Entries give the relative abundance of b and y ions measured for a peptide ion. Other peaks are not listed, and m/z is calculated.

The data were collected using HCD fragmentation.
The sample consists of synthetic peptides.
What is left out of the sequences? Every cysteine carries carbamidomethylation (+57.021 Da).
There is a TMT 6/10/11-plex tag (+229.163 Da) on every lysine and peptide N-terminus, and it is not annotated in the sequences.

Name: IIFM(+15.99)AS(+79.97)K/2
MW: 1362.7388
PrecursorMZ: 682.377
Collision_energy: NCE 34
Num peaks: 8
343.25 100 b1
376.28 51 y1
456.34 63 b2
543.27 2 y2
603.41 34 b3
750.44 6 b4
821.48 4 b5
1021.50 4 y6

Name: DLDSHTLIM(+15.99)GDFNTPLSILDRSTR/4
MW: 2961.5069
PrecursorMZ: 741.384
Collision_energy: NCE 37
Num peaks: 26
175.12 16 y1
260.15 18 y4^2+
345.20 4 b1
363.20 5 y3
399.20 52 b5^2+
449.73 100 b6^2+
506.27 25 b7^2+
519.30 22 y4
562.81 11 b8^2+
573.31 50 b3
579.34 15 y10^2+
629.86 8 y11^2+
636.33 8 b9^2+
660.34 36 b4
686.88 8 y12^2+
747.41 4 y6
760.41 62 y13^2+
797.40 10 b5
817.93 10 y14^2+
846.44 48 y15^2+
852.91 4 b13^2+
898.45 4 b6
919.96 26 y16^2+
976.50 17 y17^2+
1011.53 5 b7
1033.04 6 y18^2+

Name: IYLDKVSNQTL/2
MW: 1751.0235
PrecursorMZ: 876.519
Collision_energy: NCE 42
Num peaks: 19
132.10 4 y1
233.15 4 y2
343.25 100 b1
506.32 54 b2
546.35 24 b5^2+
595.88 12 b6^2+
619.40 19 b3
639.40 10 b7^2+
696.42 15 b8^2+
734.43 67 b4
760.45 8 b9^2+
810.97 1 b10^2+
1018.61 9 y7
1091.69 3 b5
1133.64 4 y8
1190.75 1 b6
1246.72 2 y9
1391.83 1 b8
1409.78 3 y10

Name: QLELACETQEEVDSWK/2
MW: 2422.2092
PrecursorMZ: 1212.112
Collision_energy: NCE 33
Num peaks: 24
358.23 61 b1
376.28 45 y1
471.31 40 b2
562.36 24 y2
600.36 86 b3
649.39 100 y3
713.44 48 b4
764.41 28 y4
784.48 37 b5
863.48 11 y5
944.51 15 b6
992.53 20 y6
1073.55 25 b7
1121.57 17 y7
1174.60 11 b8
1249.63 4 y8
1302.66 5 b9
1350.67 21 y9
1431.70 14 b10
1479.72 4 y10
1560.74 6 b11
1639.75 15 y11
1710.78 11 y12
1774.84 10 b13

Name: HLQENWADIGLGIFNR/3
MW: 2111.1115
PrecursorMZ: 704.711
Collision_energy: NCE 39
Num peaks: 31
175.12 22 y1
184.12 1 b1^2+
240.66 1 b2^2+
289.16 6 y2
304.69 31 b3^2+
360.21 2 y6^2+
367.23 50 b1
369.21 38 b4^2+
426.23 75 b5^2+
436.23 18 y3
480.31 46 b2
519.27 32 b6^2+
549.31 9 y4
554.79 7 b7^2+
606.34 66 y5
608.37 34 b3
612.30 35 b8^2+
697.36 3 b10^2+
719.42 23 y6
737.41 26 b4
776.44 100 y7
851.46 65 b5
889.53 38 y8
1004.55 40 y9
1037.54 4 b6
1075.59 22 y10
1108.57 3 b7
1223.60 9 b8
1261.67 2 y11
1375.71 1 y12
1393.71 1 b10

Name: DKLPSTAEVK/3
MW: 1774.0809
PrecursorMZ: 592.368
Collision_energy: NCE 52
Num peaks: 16
345.20 100 b1
351.73 32 b2^2+
376.28 62 y1
408.27 20 b3^2+
432.26 1 y6^2+
456.80 6 b4^2+
475.34 28 y2
500.32 17 b5^2+
550.84 10 b6^2+
604.39 9 y3
675.42 9 y4
702.46 15 b2
776.47 3 y5
815.54 7 b3
863.50 3 y6
960.56 5 y7

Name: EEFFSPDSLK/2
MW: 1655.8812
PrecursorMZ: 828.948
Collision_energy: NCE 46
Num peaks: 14
359.21 60 b1
376.28 40 y1
488.26 100 b2
489.36 10 y2
576.39 28 y3
635.32 47 b3
691.42 4 y4
782.39 19 b4
788.47 12 y5
869.42 10 b5
875.50 5 y6
1022.57 2 y7
1081.50 5 b7
1168.54 1 b8